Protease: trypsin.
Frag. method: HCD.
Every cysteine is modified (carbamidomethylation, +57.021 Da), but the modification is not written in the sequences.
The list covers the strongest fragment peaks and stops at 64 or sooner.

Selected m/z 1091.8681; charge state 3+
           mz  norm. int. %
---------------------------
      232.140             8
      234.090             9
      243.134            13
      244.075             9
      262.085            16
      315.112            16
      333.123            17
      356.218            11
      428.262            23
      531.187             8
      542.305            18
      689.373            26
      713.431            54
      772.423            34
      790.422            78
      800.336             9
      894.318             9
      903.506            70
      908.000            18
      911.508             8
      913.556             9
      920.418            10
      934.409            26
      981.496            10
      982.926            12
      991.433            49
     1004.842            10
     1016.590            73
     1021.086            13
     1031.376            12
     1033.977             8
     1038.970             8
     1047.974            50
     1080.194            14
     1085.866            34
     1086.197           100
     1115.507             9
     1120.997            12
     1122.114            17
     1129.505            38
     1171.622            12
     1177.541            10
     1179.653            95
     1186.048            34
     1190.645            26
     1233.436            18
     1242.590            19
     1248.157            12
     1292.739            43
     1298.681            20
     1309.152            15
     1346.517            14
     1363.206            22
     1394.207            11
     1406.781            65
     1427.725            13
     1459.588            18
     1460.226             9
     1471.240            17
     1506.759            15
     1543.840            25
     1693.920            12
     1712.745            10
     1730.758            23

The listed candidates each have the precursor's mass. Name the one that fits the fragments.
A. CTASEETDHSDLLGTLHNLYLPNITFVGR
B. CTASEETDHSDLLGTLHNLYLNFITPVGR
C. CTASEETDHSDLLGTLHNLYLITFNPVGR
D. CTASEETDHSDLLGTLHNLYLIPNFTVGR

Option C: CTASEETDHSDLLGTLHNLYLITFNPVGR.

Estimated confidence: 99%
Assigned peaks:
m/z 232.140: y2
m/z 234.090: a2
m/z 244.075: b2-H2O
m/z 262.085: b2
m/z 315.112: b3-H2O
m/z 333.123: b3
m/z 428.262: y4
m/z 531.187: b5-H2O
m/z 542.305: y5
m/z 689.373: y6
m/z 772.423: y13++
m/z 790.422: y7
m/z 800.336: b15-H2O++
m/z 894.318: b8
m/z 903.506: y8
m/z 908.000: y16++
m/z 934.409: b17++
m/z 982.926: b18-NH3++
m/z 991.433: b18++
m/z 1004.842: y27+++
m/z 1016.590: y9
m/z 1021.086: y18++
m/z 1031.376: b9
m/z 1038.970: b19-H2O++
m/z 1047.974: b19++
m/z 1085.866: precursor-H2O+++
m/z 1086.197: precursor-NH3+++
m/z 1120.997: b20-NH3++
m/z 1122.114: y20++
m/z 1129.505: b20++
m/z 1177.541: b21-NH3++
m/z 1179.653: y10
m/z 1186.048: b21++
m/z 1190.645: y21++
m/z 1233.436: b11
m/z 1242.590: b22++
m/z 1248.157: y22++
m/z 1292.739: y11
m/z 1298.681: y23++
m/z 1346.517: b12
m/z 1363.206: y24++
m/z 1406.781: y12
m/z 1427.725: y25++
m/z 1471.240: y26++
m/z 1506.759: y27++
m/z 1543.840: y13
m/z 1712.745: b16-H2O
m/z 1730.758: b16